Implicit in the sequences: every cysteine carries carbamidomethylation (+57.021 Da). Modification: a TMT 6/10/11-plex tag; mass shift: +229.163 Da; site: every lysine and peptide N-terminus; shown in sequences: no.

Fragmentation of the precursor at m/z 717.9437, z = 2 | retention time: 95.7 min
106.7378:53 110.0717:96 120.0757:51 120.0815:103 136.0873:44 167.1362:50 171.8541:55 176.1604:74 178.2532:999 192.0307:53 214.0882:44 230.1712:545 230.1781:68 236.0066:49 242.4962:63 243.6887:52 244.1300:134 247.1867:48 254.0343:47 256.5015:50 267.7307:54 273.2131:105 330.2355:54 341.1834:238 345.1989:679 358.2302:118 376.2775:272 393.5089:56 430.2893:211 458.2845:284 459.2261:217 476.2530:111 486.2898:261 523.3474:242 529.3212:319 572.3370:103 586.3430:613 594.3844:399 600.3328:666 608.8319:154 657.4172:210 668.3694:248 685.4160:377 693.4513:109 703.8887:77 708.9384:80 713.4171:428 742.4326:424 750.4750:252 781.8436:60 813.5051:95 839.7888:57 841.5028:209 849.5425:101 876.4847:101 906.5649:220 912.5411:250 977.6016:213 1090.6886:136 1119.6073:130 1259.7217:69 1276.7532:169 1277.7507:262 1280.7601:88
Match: DLAGVGVAFK
Assignment confidence: 0.99
Precursor mass error: +5.6 ppm | Bonds covered: 9 of 9 | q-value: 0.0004 | Source protein: Single-stranded-DNA-specific exonuclease RecJ (Dhaf_3611, B8FQU1) | Protein's organism: Desulfitobacterium hafniense | Measured neutral mass: 1433.873 Da | Residues the ladder does not order: none
Identified fragments:
y1: 376.2775
y2: 523.3474
y3: 594.3844
y4: 693.4513
y5: 750.4750
y6: 849.5425
y7: 906.5649
y8: 977.6016
y9: 1090.6886
b1: 345.1989
b2: 458.2845
b3: 529.3212
b4: 586.3430
b5: 685.4160
b6: 742.4326
b7: 841.5028
b8: 912.5411
a2: 430.2893
a5: 657.4172
a7: 813.5051
precursor-H2O²⁺: 708.9384
F immonium: 120.0815
intact tag: 230.1712

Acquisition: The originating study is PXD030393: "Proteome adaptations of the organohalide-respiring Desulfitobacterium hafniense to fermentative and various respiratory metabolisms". Taxonomy: Desulfitobacterium hafniense DCB-2. Enzyme used for proteolysis: trypsin. MS2 spectra: HCD, acquired on Orbitrap Fusion Lumos.